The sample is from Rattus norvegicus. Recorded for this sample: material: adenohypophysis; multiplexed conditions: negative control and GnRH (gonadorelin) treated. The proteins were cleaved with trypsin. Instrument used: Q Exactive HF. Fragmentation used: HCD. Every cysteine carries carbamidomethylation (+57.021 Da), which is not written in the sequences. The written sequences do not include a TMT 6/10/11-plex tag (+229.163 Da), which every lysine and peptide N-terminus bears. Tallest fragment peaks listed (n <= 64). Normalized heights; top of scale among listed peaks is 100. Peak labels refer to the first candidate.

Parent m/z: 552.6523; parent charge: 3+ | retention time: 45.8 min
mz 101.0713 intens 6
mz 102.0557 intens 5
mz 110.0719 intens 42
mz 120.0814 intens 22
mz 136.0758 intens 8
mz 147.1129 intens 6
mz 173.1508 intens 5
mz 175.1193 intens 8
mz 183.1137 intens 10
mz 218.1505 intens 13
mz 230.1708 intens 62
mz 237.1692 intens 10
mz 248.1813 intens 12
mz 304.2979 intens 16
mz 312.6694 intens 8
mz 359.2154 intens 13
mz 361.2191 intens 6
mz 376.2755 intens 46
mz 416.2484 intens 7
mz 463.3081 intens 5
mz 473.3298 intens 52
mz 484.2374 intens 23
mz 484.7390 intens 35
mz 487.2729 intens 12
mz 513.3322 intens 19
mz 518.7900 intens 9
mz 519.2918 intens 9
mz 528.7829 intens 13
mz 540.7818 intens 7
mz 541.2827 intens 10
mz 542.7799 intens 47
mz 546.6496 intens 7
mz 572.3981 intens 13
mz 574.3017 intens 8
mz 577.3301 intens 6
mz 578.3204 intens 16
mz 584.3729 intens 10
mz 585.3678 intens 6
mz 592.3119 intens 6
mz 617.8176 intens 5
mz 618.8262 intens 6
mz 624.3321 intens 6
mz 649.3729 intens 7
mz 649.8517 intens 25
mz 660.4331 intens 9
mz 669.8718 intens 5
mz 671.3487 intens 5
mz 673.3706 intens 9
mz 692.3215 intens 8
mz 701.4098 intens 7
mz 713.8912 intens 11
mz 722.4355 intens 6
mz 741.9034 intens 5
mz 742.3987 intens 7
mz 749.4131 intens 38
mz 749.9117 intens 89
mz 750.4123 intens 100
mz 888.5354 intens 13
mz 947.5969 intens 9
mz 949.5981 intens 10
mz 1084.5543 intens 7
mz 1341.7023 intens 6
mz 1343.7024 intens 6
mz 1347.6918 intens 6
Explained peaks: y1 +K 376.2755; y2 +P 473.3298; y2++ 237.1692; y3 +V 572.3981; y9++ 649.3729; b1 +E 359.2154; b2 +Q 487.2729; b3 +S 574.3017; b4 +V 673.3706; b7 +LFE(+21.98) 1084.5543; precursor-H2O+++ 546.6496; imm(Q) 101.0713; imm(E) 102.0557; imm(F) 120.0814; tag ion 230.1708
Sequences that fit:
#1 EQSVLFEVPK, carrying a sodium ion in place of a proton (+21.982 Da) at an undetermined site 0.90
Protein match: Synaptotagmin-like protein 4 (Sytl4, Q8VHQ7) | Organism: Rattus norvegicus